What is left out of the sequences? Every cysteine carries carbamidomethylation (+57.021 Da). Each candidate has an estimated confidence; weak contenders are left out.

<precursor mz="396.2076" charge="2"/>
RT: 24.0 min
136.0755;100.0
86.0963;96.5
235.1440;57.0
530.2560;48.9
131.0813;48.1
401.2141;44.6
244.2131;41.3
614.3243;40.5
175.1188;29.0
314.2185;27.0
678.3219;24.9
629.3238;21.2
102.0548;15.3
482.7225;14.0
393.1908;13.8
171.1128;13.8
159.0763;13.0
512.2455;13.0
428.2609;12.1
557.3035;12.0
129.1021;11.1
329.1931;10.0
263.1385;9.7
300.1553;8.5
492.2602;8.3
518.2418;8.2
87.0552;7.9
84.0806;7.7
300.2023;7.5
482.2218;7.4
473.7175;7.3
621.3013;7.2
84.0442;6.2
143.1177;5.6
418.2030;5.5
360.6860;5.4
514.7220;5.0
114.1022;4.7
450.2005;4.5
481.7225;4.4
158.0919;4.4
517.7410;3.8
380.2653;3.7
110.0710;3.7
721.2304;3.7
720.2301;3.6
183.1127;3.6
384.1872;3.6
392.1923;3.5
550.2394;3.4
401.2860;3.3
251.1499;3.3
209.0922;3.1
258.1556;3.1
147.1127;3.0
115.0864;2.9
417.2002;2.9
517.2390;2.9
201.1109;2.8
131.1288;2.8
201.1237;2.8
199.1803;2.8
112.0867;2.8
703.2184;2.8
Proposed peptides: {"LGEVAM(ox)R": 0.99}
Modifications: oxidation on M6
Chemical formula: C32H58N10O11S
Calculated monoisotopic mass: 790.4007 Da
Matched intensity: 35%
Backbone bonds with an ion: 5 of 6
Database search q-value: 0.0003
Protein: Uncharacterized protein (EHI_048240, C4M4B5)
Species: Entamoeba histolytica
Stretches of unproven order: A5-M6
Ion assignments: 84.0442 (immonium E-H2O); 86.0963 (immonium L/I); 102.0548 (immonium E); 112.0867 (immonium R-NH3); 143.1177 (a2); 158.0919 (y1-NH3); 171.1128 (b2); 175.1188 (y1); 258.1556 (y2-CH4SO); 300.1553 (b3); 329.1931 (y3-CH4SO); 393.1908 (y3); 428.2609 (y4-CH4SO); 492.2602 (y4); 557.3035 (y5-CH4SO); 614.3243 (y6-CH4SO); 621.3013 (y5); 678.3219 (y6)

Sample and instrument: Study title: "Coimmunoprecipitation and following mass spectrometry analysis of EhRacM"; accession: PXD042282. The specimen is from Entamoeba histolytica HM-1:IMSS. Cleavage enzyme: trypsin. Instrument = Orbitrap Fusion Lumos.